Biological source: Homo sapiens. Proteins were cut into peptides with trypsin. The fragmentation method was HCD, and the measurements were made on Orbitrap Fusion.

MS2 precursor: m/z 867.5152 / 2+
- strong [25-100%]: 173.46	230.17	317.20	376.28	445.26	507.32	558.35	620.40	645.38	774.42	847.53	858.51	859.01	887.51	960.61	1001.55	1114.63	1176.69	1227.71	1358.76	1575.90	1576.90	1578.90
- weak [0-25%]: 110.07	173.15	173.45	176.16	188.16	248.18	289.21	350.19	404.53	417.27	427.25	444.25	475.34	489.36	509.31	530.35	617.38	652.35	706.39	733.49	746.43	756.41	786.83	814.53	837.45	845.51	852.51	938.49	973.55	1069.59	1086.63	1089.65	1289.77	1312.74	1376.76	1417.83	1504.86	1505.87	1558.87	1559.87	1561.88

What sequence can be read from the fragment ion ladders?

The precursor m/z of 867.5152 at charge 2+ translates to a neutral mass of 1733.016 Da.

y series (read from the C-terminus; start 19.018, water plus a proton):
y1 376.28: +357.26 = K(+229.16)
y2 507.32: +131.04 = M
y3 620.40: +113.08 = L/I
y4 733.49: +113.09 = L/I
y5 847.53: +114.04 = N
y6 960.61: +113.08 = L/I
y7 1089.65: +129.04 = E
y8 1176.69: +87.04 = S
y9 1289.77: +113.08 = L/I
y10 1417.83: +128.06 = Q
Whole peptide (MH+) minus the last y ion: 316.19 = S with the terminal +229.16

b ladder as read from the N-terminus, with a proton (1.007) as the base:
b1 317.20: +316.19 = S with the terminal +229.16
b2 445.26: +128.06 = Q
b3 558.35: +113.09 = L/I
b4 645.38: +87.03 = S
b5 774.42: +129.04 = E
b6 887.51: +113.09 = L/I
b7 1001.55: +114.04 = N
b8 1114.63: +113.08 = L/I
b9 1227.71: +113.08 = L/I
b10 1358.76: +131.05 = M
The gap from the last b ion to the whole peptide (MH+, less water) is 357.25, which corresponds to K(+229.16)

Matched peptide: (+229.16)-SQISELNLLMK(+229.16). Calculated mass: 1733.016 Da. These steps cannot tell L from I.

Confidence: 99%
Explained peaks:
- 230.17: intact tag
- 289.21: a1
- 317.20: b1
- 376.28: y1
- 417.27: a2
- 427.25: b2-H2O
- 445.26: b2
- 507.32: y2
- 530.35: a3
- 558.35: b3
- 617.38: a4
- 620.40: y3
- 645.38: b4
- 733.49: y4
- 746.43: a5
- 756.41: b5-H2O
- 774.42: b5
- 847.53: y5
- 858.51: precursor-H2O++
- 859.01: precursor-NH3++
- 887.51: b6
- 960.61: y6
- 973.55: a7
- 1001.55: b7
- 1086.63: a8
- 1089.65: y7
- 1114.63: b8
- 1176.69: y8
- 1227.71: b9
- 1289.77: y9
- 1358.76: b10
- 1417.83: y10